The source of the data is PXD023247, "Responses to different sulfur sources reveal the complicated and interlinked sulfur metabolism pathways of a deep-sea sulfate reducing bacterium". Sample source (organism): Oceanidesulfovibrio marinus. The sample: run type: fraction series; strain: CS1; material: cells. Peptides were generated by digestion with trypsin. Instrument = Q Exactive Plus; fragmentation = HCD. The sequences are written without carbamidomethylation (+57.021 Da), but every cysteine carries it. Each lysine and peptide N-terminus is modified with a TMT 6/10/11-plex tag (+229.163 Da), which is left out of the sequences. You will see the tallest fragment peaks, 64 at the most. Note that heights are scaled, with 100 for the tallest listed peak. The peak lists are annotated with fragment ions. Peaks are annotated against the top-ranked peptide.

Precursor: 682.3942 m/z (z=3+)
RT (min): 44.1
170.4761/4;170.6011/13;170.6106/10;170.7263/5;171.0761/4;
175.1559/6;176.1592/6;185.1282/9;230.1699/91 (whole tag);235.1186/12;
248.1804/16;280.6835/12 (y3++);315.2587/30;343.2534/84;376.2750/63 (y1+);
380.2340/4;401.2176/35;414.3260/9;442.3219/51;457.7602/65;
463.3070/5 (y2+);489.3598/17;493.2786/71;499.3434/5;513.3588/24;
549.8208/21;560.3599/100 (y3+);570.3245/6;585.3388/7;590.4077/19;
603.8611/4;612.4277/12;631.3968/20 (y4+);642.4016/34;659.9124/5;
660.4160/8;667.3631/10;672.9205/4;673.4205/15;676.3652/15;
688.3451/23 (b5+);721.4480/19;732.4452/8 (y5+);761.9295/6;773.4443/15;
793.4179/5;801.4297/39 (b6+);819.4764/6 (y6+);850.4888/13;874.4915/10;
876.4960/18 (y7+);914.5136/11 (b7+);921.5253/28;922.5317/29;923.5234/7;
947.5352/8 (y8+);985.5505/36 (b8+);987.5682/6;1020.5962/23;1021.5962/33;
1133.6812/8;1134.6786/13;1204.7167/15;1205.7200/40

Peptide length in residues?
Residue count: 17.

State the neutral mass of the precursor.
The value is 2044.161 Da, the product of (m/z − 1.00728) and 3.

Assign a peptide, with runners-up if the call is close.
  GNASEILAIAGSTAPSK - 99%
Probable second peptide in the scan: LVAEMTLK, 2+, precursor 681.93. Ions: b2+ 442.3219, y2+ 489.3598, b3+ 513.3588, y3+ 590.4077, b4+ 642.4016, y4+ 721.4480, b5+ 773.4443, y5+ 850.4888, b6+ 874.4915, y6+ 921.5253, b7+ 987.5682, y7+ 1020.5962